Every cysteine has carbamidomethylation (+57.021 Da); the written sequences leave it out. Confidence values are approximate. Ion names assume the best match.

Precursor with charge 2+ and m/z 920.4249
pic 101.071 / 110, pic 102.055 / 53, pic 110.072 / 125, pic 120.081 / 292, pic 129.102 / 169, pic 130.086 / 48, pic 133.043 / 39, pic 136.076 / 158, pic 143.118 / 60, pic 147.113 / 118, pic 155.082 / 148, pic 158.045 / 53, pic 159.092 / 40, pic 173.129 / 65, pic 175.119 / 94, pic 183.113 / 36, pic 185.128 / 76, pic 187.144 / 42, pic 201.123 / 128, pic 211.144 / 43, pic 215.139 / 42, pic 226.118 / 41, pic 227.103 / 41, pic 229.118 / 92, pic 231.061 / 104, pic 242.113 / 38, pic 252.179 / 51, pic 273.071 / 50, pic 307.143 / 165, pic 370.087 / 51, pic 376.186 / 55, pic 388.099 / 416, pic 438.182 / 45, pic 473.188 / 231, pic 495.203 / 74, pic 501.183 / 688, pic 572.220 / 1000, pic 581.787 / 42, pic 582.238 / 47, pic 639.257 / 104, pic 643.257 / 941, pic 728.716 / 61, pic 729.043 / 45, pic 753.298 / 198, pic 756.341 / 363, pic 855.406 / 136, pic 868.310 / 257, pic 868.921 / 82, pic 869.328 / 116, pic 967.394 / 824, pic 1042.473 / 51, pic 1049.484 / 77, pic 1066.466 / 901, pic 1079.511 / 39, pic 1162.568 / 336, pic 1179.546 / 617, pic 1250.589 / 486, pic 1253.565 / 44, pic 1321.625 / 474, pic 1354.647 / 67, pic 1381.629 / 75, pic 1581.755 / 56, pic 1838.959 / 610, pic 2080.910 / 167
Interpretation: unknown

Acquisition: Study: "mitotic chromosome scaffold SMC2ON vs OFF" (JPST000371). The sample was obtained from Gallus gallus. The sample: material: mitotic chromosome scaffold; silac mix: SMC2 on versus SMC2 off. Proteins were subjected to digestion with trypsin. MS used: LTQ Orbitrap Velos.